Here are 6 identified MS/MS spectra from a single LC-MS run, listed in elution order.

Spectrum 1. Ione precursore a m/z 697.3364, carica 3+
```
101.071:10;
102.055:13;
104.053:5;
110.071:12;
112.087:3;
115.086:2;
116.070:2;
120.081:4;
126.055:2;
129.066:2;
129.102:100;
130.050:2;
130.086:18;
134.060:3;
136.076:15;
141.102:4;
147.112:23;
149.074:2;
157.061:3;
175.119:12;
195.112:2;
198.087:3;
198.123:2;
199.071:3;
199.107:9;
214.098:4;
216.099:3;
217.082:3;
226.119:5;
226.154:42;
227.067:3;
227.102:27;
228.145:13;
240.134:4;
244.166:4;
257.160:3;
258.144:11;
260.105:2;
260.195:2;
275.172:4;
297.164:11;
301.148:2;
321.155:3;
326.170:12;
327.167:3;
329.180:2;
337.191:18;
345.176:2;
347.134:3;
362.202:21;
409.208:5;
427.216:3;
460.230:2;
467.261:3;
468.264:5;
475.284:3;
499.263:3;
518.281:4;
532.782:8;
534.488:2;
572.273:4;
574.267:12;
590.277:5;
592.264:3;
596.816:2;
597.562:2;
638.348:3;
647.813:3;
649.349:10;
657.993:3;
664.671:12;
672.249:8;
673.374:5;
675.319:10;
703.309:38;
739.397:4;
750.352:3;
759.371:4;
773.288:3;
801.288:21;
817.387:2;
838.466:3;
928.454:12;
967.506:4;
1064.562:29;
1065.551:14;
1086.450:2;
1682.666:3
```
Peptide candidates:
- RAS[+79.9663]YNEPKPEVTYISQK - 99%
Calculated monoisotopic mass: 2088.9881 Da
Mass error: -0.4 ppm
Cleavages seen: 12 of 16
Interpreted peaks: 129.102: y1-H2O, 703.309: b6-H3PO4, 1064.562: y9, 147.112: y1, 801.288: b6, 362.202: y3, 130.086: y1-NH3, 136.076: immonium Y, 228.145: b2, 102.055: immonium E, 326.170: int(PEV), 928.454: b8-H3PO4, 574.267: b5-H3PO4, 664.671: parent-H3PO4+++, 258.144: y2-NH3, 297.164: b3-H3PO4, 101.071: immonium Q, 672.249: b5, 532.782: y9++, 590.277: int(PEVTY), 967.506: y8, 759.371: b13-H3PO4++, 275.172: y2, 739.397: y6, 838.466: y7, 257.160: y2-H2O, 112.087: immonium R-NH3, 427.216: int(PEVT), 638.348: y5, 475.284: y4, 345.176: y3-NH3, 460.230: b4-H3PO4, 329.180: int(ISQ)

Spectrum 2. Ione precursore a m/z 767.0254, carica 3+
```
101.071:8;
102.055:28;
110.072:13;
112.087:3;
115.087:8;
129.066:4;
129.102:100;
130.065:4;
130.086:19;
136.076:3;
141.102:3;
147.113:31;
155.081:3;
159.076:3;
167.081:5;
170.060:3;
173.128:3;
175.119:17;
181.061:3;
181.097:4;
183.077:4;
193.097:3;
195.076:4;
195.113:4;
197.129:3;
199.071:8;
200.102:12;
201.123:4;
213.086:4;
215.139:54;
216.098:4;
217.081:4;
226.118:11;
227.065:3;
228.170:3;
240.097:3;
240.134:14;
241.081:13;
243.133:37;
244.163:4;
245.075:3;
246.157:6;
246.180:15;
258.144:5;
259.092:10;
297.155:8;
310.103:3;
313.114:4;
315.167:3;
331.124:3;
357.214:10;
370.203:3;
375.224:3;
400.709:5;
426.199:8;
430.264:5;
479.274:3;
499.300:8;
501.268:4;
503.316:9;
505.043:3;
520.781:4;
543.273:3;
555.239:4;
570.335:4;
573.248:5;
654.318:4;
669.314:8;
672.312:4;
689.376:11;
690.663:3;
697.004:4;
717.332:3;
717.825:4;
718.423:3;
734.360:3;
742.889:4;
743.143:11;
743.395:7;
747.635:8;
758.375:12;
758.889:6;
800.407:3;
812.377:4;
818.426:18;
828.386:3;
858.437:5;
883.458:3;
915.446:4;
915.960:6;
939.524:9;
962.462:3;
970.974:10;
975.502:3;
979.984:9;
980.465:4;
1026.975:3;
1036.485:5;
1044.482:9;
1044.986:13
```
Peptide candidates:
- IEENSLKEEES[+79.9663]IEGEKEVK - 98%
Calculated monoisotopic mass: 2298.0516 Da
Mass error: +1.2 ppm
Cleavages seen: 8 of 18
Interpreted peaks: 129.102: y1-H2O, 215.139: a2, 243.133: b2, 147.113: y1, 102.055: immonium E, 130.086: y1-NH3, 818.426: y7, 246.180: y2, 758.375: y13-H3PO4++, 689.376: y6, 357.214: y3-H2O, 503.316: y4, 979.984: y17-H3PO4++, 297.155: int(NSL-H2O), 669.314: b6-NH3, 573.248: b5, 400.709: y7-H2O++, 858.437: y15-H3PO4++, 313.114: int(ENS-H2O), 555.239: b5-H2O, 915.446: y16-H3PO4++, 228.170: y2-H2O, 315.167: int(NSL), 375.224: y3, 800.407: y7-H2O, 734.360: parent-H3PO4+++, 331.124: int(ENS)

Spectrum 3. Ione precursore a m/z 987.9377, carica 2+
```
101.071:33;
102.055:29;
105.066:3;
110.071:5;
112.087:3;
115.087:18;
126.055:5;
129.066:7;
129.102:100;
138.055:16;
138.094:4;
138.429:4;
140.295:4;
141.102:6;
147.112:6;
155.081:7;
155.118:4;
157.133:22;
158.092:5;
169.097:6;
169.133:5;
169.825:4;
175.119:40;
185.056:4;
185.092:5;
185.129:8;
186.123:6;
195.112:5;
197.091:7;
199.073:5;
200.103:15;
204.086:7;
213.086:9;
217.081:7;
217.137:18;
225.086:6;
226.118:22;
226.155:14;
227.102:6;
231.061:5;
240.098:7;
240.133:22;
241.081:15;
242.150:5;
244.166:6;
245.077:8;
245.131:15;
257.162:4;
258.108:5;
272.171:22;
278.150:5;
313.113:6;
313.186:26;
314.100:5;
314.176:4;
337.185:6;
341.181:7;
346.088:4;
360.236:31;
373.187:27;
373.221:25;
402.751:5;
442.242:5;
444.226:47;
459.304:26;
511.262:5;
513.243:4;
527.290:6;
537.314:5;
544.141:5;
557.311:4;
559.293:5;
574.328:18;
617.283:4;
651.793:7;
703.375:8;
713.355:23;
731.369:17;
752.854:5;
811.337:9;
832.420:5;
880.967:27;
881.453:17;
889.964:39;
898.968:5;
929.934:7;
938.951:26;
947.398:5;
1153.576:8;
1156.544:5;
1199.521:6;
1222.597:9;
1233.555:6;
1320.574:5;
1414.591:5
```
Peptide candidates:
- MLQAISPKQS[+79.9663]PSSS[+79.9663]PTR - 85%
- something else - 15%
Calculated monoisotopic mass: 1973.8683 Da
Mass error: -3.8 ppm
Cleavages seen: 7 of 16
Interpreted peaks: 444.226: b4, 175.119: y1, 101.071: immonium Q, 373.187: b3, 313.186: int(LQA), 938.951: parent-H3PO4++, 373.221: y3, 713.355: y7-H3PO4, 217.137: a2, 245.131: b2, 811.337: y7, 1233.555: y11-H3PO4, 752.854: b14-H3PO4++, 158.092: y1-NH3, 442.242: y4-H3PO4, 557.311: b5, 617.283: y11-H3PO4++, 112.087: immonium R-NH3

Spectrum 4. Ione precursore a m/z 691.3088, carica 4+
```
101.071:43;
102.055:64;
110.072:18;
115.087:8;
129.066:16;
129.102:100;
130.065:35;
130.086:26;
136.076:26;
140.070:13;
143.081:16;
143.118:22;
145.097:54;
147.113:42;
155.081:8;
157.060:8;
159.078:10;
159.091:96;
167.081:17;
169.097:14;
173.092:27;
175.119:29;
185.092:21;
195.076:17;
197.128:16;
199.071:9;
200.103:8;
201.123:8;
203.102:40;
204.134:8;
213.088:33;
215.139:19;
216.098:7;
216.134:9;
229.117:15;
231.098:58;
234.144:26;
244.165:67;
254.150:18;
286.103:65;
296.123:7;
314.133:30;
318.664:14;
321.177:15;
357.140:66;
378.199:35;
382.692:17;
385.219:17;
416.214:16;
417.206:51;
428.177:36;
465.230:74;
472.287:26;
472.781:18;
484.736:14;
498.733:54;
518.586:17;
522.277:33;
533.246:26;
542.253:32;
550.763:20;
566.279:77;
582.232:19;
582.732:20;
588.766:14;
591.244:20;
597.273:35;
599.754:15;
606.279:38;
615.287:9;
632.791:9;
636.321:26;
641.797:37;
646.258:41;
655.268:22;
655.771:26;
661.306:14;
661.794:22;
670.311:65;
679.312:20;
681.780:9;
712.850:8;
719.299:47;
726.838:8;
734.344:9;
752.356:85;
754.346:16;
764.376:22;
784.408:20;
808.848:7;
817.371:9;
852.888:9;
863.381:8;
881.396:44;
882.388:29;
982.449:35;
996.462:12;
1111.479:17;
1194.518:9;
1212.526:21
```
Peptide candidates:
- RVEHNQS[+79.9663]YSQAGITETEWTSGSSK - 95%
Calculated monoisotopic mass: 2761.1981 Da
Mass error: +2.9 ppm
Cleavages seen: 18 of 23
Interpreted peaks: 129.102: y1-H2O, 159.091: immonium W, 752.356: y7, 566.279: y6, 465.230: y5, 670.311: b12-H3PO4++, 102.055: immonium E, 231.098: int(TE), 498.733: b8-H3PO4++, 417.206: b7-H3PO4++, 719.299: b12++, 881.396: y8, 101.071: immonium Q, 147.113: y1, 646.258: b10-H2O++, 203.102: int(TE-CO), 606.279: b10-H3PO4++, 641.797: b11-H3PO4++, 982.449: y9, 378.199: y4, 522.277: b4, 213.088: int(TE-H2O), 542.253: b9-H3PO4++, 136.076: immonium Y, 234.144: y2, 636.321: b5, 655.771: b10++ isotope, 130.086: y1-NH3, 655.268: b10++, 764.376: b6, 1212.526: y11, 582.732: b9-NH3++, 591.244: b9++, 582.232: b9-H2O++, 215.139: int(IT), 110.072: immonium H, 1111.479: y10, 385.219: b3, 382.692: b6++, 197.128: int(IT-H2O), 129.066: int(AG), 321.177: y3, 229.117: int(VE), 318.664: b5++, 996.462: b8-H3PO4, 681.780: b11-H2O++, 1194.518: y11-H2O, 734.344: y7-H2O, 216.134: y2-H2O, 201.123: int(VE-CO), 863.381: y8-H2O, 200.103: int(QA), 216.098: int(SQ)

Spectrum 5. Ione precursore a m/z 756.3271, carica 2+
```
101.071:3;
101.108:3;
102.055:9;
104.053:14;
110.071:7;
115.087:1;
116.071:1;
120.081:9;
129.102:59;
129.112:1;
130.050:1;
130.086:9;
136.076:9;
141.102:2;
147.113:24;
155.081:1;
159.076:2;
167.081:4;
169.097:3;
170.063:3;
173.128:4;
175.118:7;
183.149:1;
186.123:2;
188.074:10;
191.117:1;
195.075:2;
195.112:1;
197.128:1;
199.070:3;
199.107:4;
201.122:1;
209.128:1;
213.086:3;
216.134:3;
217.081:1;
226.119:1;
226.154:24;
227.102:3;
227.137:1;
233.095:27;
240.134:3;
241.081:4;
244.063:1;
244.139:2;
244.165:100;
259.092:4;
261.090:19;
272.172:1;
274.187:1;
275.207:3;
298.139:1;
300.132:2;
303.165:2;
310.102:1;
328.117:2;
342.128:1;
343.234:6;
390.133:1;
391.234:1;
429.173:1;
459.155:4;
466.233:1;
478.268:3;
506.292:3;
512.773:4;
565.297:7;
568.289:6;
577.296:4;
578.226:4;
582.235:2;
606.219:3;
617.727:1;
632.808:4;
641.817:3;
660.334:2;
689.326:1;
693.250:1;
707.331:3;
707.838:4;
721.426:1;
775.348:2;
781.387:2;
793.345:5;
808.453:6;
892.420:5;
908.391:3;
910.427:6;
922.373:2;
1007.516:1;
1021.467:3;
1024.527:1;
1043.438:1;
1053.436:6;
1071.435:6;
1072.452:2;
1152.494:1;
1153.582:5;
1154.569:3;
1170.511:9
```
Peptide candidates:
- MEES[+79.9663]FSSKYVPK - 99%
Calculated monoisotopic mass: 1510.6415 Da
Mass error: -1.2 ppm
Cleavages seen: 9 of 11
Interpreted peaks: 244.165: y2, 129.102: y1-H2O, 233.095: a2, 147.113: y1, 226.154: y2-H2O, 261.090: b2, 104.053: immonium M, 1170.511: b10-H3PO4, 136.076: immonium Y, 102.055: immonium E, 130.086: y1-NH3, 120.081: immonium F, 1071.435: b9-H3PO4, 343.234: y3, 808.453: y7, 1153.582: y10-H3PO4, 512.773: y9-H3PO4++, 577.296: y10-H3PO4++, 241.081: int(EE-H2O), 707.838: parent-H3PO4++ isotope, 259.092: int(EE), 459.155: b4-H3PO4, 101.108: immonium K, 216.134: int(SK), 908.391: b8-H3PO4, 707.331: parent-H3PO4++, 478.268: y8++, 641.817: y11-H3PO4++, 606.219: b5-H3PO4, 506.292: y4, 303.165: int(SSK), 227.137: y2-NH3, 693.250: b6-H3PO4, 466.233: int(SSKY), 721.426: y6, 197.128: int(VP), 390.133: b3, 391.234: int(KYV)

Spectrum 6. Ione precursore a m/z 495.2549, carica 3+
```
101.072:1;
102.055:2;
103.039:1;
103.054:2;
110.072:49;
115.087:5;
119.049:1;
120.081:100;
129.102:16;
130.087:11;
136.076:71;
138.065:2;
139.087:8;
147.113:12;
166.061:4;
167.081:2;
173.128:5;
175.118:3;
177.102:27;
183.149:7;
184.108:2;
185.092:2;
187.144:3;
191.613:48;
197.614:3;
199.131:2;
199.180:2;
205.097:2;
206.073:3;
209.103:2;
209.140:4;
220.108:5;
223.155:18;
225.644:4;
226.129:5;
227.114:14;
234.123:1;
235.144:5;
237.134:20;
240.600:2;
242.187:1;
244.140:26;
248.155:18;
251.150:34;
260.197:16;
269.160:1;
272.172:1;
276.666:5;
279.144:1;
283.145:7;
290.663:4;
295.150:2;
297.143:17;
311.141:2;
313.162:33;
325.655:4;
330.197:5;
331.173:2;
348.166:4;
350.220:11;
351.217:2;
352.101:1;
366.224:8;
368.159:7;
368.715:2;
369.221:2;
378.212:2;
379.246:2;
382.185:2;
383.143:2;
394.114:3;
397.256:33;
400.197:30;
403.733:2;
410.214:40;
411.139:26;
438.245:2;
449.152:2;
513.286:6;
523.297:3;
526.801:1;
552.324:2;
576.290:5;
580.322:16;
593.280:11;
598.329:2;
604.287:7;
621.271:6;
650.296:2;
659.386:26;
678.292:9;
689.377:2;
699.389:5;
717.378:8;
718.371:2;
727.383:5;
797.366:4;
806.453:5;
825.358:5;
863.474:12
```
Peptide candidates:
- SRS[+79.9663]PLGFYVHLK - 99%
Calculated monoisotopic mass: 1482.7385 Da
Mass error: +3.0 ppm
Cleavages seen: 8 of 11
Interpreted peaks: 120.081: immonium F, 136.076: immonium Y, 110.072: immonium H, 410.214: b4-H3PO4, 251.150: int(HL), 397.256: y3, 313.162: b3-H3PO4, 400.197: int(YVH), 177.102: int(GF-CO), 244.140: b2, 411.139: b3, 659.386: y5, 237.134: int(VH), 223.155: int(HL-CO), 129.102: y1-H2O, 580.322: b6-H3PO4, 260.197: y2, 227.114: b2-NH3, 147.113: y1, 863.474: y7, 130.087: y1-NH3, 593.280: a5, 350.220: int(VHL), 678.292: b6, 368.159: int(GFY), 621.271: b5, 806.453: y6, 330.197: y5++, 727.383: b7-H3PO4, 226.129: b2-H2O, 825.358: b7, 290.663: b6-H3PO4++, 209.140: int(VH-CO), 797.366: a7, 523.297: b5-H3PO4, 394.114: b3-NH3, 206.073: b3++, 205.097: int(GF), 379.246: y3-H2O, 650.296: a6, 311.141: b5++, 403.733: y6++, 383.143: a3, 199.131: y3++, 242.187: y2-H2O

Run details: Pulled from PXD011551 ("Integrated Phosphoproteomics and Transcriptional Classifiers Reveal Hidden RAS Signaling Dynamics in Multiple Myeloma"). Taxonomy: Homo sapiens. Experimental condition: health: multiple myeloma; strain: AMO-1; extract: phosphopeptide enrichment (Fe3+-IMAC). Proteins were subjected to digestion with trypsin. Recorded with HCD fragmentation (instrument: Q Exactive Plus).